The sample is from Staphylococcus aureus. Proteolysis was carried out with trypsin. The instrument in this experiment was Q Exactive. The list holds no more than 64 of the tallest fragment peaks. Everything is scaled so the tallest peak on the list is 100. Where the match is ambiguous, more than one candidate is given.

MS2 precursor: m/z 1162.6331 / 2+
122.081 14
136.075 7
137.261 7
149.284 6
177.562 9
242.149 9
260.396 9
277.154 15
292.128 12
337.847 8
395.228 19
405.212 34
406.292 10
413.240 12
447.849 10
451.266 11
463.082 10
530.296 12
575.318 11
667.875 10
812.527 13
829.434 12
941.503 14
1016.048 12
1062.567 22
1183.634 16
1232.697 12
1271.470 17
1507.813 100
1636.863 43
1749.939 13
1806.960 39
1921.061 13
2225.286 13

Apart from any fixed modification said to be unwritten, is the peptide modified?
No, none to report.

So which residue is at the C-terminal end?
Arginine, written R.

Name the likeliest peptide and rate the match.
LYQLGIEPNIIEIFTELYR
Assignment confidence: 0.99
Could also be: none

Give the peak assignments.
- 1507.81: y12
- 1636.86: y13
- 1806.96: y15
- 405.21: b3
- 1183.63: y9
- 277.15: b2
- 941.50: y7
- 1749.94: y14
- 413.24: internal LGIE
- 1016.05: y17-NH3^2+
- 292.13: internal YQ
- 451.27: y3
- 575.32: b5
- 242.15: internal QL
- 136.08: immonium Y

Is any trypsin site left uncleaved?
Count: 0.